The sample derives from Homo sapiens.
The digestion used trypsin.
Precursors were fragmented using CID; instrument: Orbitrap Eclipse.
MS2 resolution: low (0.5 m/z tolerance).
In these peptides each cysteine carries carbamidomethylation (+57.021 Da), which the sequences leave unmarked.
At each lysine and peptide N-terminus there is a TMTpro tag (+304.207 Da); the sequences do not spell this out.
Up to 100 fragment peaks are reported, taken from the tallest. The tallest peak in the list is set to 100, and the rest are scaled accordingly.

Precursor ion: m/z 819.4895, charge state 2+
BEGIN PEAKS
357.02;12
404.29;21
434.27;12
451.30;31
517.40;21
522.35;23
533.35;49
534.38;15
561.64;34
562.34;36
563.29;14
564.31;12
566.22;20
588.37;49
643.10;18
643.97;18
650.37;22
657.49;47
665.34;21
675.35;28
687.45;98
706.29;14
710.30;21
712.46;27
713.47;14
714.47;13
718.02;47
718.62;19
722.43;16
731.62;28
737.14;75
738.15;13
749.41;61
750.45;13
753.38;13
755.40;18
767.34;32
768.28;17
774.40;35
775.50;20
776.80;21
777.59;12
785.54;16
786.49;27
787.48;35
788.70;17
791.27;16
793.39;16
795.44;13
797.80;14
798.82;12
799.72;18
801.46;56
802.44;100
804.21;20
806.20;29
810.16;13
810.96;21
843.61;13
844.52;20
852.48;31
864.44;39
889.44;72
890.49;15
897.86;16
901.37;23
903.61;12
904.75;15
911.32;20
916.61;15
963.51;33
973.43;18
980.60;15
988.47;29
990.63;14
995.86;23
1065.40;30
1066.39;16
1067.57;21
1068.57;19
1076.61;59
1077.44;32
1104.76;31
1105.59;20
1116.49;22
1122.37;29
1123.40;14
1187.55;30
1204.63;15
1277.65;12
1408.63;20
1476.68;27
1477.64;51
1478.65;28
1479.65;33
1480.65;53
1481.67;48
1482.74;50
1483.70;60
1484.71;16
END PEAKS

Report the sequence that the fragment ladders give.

The neutral mass of the precursor (m/z 819.4895, 2+) is 1636.964 Da.

With water plus a proton (19.018) as the starting point, the y ladder from the C-terminus reads:
y1 451.30: +432.28 = K(+304.21)
y2 522.35: +71.05 = A
y3 650.37: +128.02 = Q
y4 749.41: +99.04 = V
y5 864.44: +115.03 = D
y6 963.51: +99.07 = V
y7 1076.61: +113.10 = L/I
y8 1204.63: +128.02 = Q
Subtracting the last y ion from MH+: 433.34 = E with the terminal +304.21

Start at 1.007 (a proton) and follow the b series from the N-terminus:
b2 562.34: +561.33 = possibly A + W, or C(+57.02) + P, or E + Q, or R + T, after taking off the terminal +304.21 (order not shown)
b3 675.35: +113.01 = L/I
b4 774.40: +99.05 = V
b5 889.44: +115.04 = D
b6 988.47: +99.03 = V
b7 1116.49: +128.02 = Q
b8 1187.55: +71.06 = A
Final b -> MH+ less water: 432.41 = K(+304.21)

So the match is EQLVDVQAK, and its mass works out to 1636.965 Da. Telling L from I takes more than these masses.

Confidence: confident
Assigned peaks:
ion	m/z
b1 or y1-NH3	434.27
y1	451.30
y2	522.35
b2	562.34
b2 isotope	563.29
y3	650.37
b3	675.35
y4	749.41
y4 isotope	750.45
b4	774.40
b4 isotope	775.50
y5	864.44
b5	889.44
b5 isotope	890.49
y6	963.51
b6	988.47
y7	1076.61
y7 isotope	1077.44
b7	1116.49
b8	1187.55
y8	1204.63